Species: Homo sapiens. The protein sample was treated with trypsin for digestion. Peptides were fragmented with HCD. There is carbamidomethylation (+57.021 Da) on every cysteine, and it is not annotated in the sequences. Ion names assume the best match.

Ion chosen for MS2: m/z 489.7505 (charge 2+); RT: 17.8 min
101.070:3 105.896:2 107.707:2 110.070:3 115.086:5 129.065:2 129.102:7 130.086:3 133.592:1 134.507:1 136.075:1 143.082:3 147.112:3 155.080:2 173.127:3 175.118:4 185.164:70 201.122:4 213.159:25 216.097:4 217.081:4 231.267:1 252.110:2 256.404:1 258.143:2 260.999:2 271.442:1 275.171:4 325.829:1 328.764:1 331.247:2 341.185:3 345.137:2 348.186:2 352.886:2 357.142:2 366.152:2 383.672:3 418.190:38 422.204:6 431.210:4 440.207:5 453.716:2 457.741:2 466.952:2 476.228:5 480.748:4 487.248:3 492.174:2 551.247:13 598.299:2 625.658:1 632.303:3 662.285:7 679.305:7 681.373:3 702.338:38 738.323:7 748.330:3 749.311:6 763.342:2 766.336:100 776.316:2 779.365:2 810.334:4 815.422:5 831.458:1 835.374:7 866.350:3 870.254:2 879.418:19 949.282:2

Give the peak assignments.
y1 +K	147.112
y2 +Q	275.171
y3 +M[Oxidation]	422.204
y4 +E	551.247
y5 +Q	679.305
y6 +S	766.336
y6++	383.672
y7 +L	879.418
b2 +VL	213.159
y1-H2O	129.102
y1-NH3	130.086
y2-NH3	258.143
y4-CH4SO	487.248
y5-NH3	662.285
y6-CH4SO	702.338
y6-H2O	748.330
y6-NH3	749.311
y7-CH4SO	815.422
y7-H2O++	431.210
a2	185.164
internal LS-CO	173.127
internal LS	201.122
internal SQ	216.097
internal SQE	345.137
internal SQEM[Oxidation]	492.174
Q immonium	101.070

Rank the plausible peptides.
VLSQEM[Oxidation]QK (near certain)